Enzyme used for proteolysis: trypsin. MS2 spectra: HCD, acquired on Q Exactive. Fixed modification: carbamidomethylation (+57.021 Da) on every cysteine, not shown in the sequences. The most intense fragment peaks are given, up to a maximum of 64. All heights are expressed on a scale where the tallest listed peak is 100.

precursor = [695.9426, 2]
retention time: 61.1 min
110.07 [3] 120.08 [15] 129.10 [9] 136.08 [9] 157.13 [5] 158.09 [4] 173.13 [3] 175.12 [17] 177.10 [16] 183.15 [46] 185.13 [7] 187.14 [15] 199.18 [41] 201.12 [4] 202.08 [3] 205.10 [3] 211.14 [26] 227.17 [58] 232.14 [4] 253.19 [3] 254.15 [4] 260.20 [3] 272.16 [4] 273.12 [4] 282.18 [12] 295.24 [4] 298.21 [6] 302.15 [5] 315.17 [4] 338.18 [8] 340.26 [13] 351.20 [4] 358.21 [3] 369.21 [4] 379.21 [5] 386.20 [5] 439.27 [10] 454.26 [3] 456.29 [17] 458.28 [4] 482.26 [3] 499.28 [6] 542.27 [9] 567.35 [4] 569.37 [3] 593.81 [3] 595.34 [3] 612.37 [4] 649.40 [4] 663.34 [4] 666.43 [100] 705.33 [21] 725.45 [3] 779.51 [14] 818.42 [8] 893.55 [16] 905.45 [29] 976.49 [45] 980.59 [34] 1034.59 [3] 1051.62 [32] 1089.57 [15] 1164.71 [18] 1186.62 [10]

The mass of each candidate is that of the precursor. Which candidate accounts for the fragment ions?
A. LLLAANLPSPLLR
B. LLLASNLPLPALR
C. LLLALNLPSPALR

The answer is B.

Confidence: confident
Annotation:
int(LA-CO): 157.13
y1-NH3+: 158.09
y1+: 175.12
int(LP-CO): 183.15
int(LA): 185.13
a2+: 199.18
int(SN): 202.08
int(LP): 211.14
b2+: 227.17
int(LAS-H2O): 254.15
int(LAS): 272.16
int(ASN): 273.12
int(LPA): 282.18
int(LLA): 298.21
int(SNL): 315.17
b3+: 340.26
int(LASN): 386.20
y4-NH3+: 439.27
y4+: 456.29
y5+: 569.37
b6-NH3+: 595.34
b6+: 612.37
y6-NH3+: 649.40
y6+: 666.43
b7+: 725.45
y7+: 779.51
y8+: 893.55
y9+: 980.59
y10-NH3+: 1034.59
y10+: 1051.62
y11+: 1164.71